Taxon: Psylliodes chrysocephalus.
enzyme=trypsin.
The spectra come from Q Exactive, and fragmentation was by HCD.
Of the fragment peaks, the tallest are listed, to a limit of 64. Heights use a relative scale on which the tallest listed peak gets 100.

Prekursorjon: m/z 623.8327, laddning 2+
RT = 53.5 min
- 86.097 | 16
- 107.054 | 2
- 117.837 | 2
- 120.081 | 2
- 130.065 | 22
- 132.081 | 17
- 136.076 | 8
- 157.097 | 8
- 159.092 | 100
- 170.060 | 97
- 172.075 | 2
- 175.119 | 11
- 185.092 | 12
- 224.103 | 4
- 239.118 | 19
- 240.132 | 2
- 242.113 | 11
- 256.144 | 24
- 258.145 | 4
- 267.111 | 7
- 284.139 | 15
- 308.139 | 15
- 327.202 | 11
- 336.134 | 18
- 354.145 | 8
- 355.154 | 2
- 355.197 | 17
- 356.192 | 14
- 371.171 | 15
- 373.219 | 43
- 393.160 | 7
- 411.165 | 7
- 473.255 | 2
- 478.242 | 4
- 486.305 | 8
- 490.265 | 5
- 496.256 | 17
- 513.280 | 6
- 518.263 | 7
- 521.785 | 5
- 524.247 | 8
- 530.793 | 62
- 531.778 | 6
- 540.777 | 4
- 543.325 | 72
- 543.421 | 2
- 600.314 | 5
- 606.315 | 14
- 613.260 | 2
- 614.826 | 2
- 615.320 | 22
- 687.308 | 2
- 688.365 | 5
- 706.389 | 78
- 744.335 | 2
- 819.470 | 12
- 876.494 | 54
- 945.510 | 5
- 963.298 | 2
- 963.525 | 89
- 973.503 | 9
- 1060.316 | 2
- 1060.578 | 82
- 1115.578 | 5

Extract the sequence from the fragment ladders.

The neutral mass is 1245.651 Da for the 2+ precursor at m/z 623.8327.

Stepping through the y ions from the C-terminus, beginning from water plus a proton (19.018):
y1 175.119: +156.101 = R
y3 373.219: +198.100 = a gap (could be P + T, in either order)
y4 486.305: +113.086 = L/I
y5 543.325: +57.020 = G
y6 706.389: +163.064 = Y
y7 819.470: +113.081 = L/I
y8 876.494: +57.024 = G
y9 963.525: +87.031 = S
y10 1060.578: +97.053 = P
Subtract the last y ion from the whole peptide (MH+): 186.08 = W

We read the b series from the N-terminus, starting from a proton (1.007):
b2 284.139: +283.132 = a gap (could be P + W, in either order)
b3 371.171: +87.032 = S

The steps fix WPSGLYGL[198.100]R, where a mass stands for residues that they leave open. L stands for leucine or isoleucine, which have the same mass.

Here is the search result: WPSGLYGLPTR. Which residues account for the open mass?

The gap of 198.100 is PT, calculated 198.100.
The peptide's calculated mass is 1245.651 Da.

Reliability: 99%
Fragment ions: y(1) = 175.119, y(3) = 373.219, y(4) = 486.305, y(5) = 543.325, y(6) = 706.389, y(7) = 819.470, y(8) = 876.494, y(9) = 963.525, y(10) = 1060.578, y(10)^2+ = 530.793, b(2) = 284.139, b(3) = 371.171, y(3)-NH3 = 356.192, y(9)-H2O = 945.510, y(10)-H2O^2+ = 521.785, a(2) = 256.144, precursor-H2O^2+ = 614.826, precursor-NH3^2+ = 615.320, int PS-CO = 157.097, int PS = 185.092, int PSG-H2O = 224.103, int SGL-H2O = 240.132, int PSG = 242.113, int SGL = 258.145, int PSGL = 355.197, int PSGLY = 518.263, imm. L/I = 86.097, imm. Y = 136.076, imm. W = 159.092